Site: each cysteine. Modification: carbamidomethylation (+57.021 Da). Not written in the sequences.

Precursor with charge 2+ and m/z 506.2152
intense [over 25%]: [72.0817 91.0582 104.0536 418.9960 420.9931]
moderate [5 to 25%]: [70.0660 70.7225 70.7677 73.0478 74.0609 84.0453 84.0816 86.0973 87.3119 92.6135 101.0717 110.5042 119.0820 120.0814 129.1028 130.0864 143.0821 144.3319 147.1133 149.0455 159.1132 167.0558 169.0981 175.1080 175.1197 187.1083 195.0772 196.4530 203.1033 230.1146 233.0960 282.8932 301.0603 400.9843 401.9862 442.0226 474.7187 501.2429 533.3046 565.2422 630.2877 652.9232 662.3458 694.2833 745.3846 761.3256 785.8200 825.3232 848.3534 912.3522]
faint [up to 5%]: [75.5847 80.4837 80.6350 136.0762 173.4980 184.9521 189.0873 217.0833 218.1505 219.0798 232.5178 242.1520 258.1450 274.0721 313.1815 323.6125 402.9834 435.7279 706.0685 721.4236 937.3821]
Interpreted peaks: 72.08 imm. V, 84.05 imm. E-H2O, 104.05 imm. M, 159.11 a2, 169.10 b2-H2O, 175.12 y1, 187.11 b2, 501.24 y4-CH4SO, 565.24 y4, 630.29 y5-CH4SO, 694.28 y5, 761.33 y6-CH4SO, 825.32 y6, 848.35 y7-CH4SO, 912.35 y7
ID: VSMENM(ox)ER (prob. 0.99)
Mods: oxidation on M6
Formula: C38H66N12O16S2
Matched intensity: 33%
Backbone bonds with an ion: 5 of 7
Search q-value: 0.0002
Source protein: Anamorsin (CIAPIN1, A0A671WKT7)
Residues: 42-49
Measured neutral mass: 1010.416 Da
Stretches of unproven order: N5-E7

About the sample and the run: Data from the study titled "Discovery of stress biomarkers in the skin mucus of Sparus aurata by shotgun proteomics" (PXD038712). Material from Sparus aurata was analysed. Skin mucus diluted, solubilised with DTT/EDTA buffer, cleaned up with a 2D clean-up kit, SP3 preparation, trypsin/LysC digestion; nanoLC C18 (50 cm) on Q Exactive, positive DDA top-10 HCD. Sample conditions: material: skin mucus; treatment: hypoxia. The protein sample was treated with trypsin for digestion. Instrument of acquisition: Q Exactive.